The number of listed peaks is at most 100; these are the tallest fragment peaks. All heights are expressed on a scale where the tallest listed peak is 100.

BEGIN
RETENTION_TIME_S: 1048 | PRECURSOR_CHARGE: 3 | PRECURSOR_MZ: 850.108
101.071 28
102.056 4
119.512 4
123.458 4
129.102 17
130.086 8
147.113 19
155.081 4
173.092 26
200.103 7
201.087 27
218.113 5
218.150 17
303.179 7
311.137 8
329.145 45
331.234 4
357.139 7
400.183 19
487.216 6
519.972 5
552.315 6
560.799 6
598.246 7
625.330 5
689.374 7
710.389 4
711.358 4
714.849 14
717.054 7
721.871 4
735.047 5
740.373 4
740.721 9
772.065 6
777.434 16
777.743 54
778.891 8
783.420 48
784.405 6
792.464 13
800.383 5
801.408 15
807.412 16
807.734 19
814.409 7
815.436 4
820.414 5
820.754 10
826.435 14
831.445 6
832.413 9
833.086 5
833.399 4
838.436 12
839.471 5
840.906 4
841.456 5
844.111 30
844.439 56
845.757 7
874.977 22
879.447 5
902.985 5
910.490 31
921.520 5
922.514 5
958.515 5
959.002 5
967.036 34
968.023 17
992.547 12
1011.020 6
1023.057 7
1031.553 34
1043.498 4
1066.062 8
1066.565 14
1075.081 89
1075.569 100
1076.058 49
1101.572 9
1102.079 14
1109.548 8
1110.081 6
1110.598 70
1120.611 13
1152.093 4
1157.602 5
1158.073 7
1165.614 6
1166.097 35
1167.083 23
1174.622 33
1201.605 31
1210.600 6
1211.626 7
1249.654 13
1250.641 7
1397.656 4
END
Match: AEQASELASRQKEQAEYRAALAK
Est. probability: 0.99
Mods: none; Molecular formula: C107H178N34O38; Theoretical neutral mass: 2547.3041 Da; Protein match: Uncharacterized protein (Amuc_1230, B2URH0); Neutral mass: 2547.302 Da; Order not fixed by the main ion series: Y17-A20
Peak identities: imm(Q) 101.071, imm(E) 102.056, y1-18 129.102, y1-17 130.086, y1 147.113, a2 173.092, QA internal 200.103, b2 201.087, y2 218.150, b3-18 311.137, b3 329.145, y3 331.234, b4 400.183, b5 487.216, y10^2 560.799, b6-18 598.246, y11^2 625.330, y12^2 689.374, b13^2 714.849, b14^2 778.891, y21^3 783.420, y7 792.464, b8 800.383, b15^2 814.409, y22^3 826.435, y14^2 831.445, precursor-18^3 844.111, precursor-17^3 844.439, y15^2 874.977, y16^2 910.490, y8 921.520, y17-17^2 958.515, y17^2 967.036, y9 992.547, y18-17^2 1023.057, y18^2 1031.553, b10 1043.498, y19-18^2 1066.062, y19-17^2 1066.565, y19^2 1075.081, y20-18^2 1101.572, y20-17^2 1102.079, b20^2 1109.548, y20^2 1110.598, y10 1120.611, y21-18^2 1165.614, b21^2 1166.097, y21^2 1174.622, b22^2 1201.605, y11 1249.654

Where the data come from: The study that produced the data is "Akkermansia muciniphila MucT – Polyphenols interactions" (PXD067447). Species: Akkermansia muciniphila ATCC BAA-835. Sample details: strain: MucT (ATCC BAA-835); material: cells; medium: basal medium; treatment: vehicle control; time: 21 h. Protease: trypsin. Fragmentation by HCD; spectra measured on Orbitrap Exploris 480.